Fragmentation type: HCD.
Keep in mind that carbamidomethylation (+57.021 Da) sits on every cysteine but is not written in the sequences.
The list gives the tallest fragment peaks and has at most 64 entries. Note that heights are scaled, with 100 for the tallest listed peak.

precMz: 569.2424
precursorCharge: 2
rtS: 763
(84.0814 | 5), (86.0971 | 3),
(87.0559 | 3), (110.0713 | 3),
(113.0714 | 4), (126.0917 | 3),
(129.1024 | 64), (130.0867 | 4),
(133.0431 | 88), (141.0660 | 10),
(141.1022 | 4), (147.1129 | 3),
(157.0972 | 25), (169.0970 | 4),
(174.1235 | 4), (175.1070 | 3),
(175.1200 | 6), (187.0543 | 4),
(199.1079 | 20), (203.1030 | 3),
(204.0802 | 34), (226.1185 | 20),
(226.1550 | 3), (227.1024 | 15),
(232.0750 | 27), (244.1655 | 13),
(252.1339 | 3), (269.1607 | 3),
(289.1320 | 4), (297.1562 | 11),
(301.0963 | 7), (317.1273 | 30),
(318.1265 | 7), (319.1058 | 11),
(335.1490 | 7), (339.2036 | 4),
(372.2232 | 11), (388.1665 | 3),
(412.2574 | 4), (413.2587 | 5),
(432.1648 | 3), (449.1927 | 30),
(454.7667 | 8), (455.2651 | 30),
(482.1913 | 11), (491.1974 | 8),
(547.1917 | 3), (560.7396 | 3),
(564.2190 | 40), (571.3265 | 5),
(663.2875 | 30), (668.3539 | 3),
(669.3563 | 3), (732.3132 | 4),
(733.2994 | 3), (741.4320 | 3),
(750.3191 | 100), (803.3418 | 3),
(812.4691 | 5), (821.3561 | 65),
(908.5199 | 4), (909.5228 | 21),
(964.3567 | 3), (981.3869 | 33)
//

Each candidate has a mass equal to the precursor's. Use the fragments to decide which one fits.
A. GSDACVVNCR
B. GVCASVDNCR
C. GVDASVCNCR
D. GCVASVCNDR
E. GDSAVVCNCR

Choice B, GVCASVDNCR. The b and y ions that match come to 4 for A, 13 for B, 7 for C, 7 for D and 4 for E.

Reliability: 99%
What each peak is: 750.3191: y6, 133.0431: imm(C(cam)), 821.3561: y7, 129.1024: a2, 564.2190: y4, 204.0802: int. CA-CO, 981.3869: y8, 317.1273: b3, 449.1927: y3, 663.2875: y5, 232.0750: int. CA, 157.0972: b2, 482.1913: y8-H2O^2, 319.1058: int. CAS, 491.1974: y8^2, 318.1265: y2-NH3, 335.1490: y2, 301.0963: int. CAS-H2O, 175.1200: y1, 289.1320: a3, 732.3132: y6-H2O, 547.1917: y4-NH3, 432.1648: y3-NH3, 733.2994: y6-NH3, 803.3418: b8, 388.1665: b4, 964.3567: y8-NH3, 87.0559: imm(N)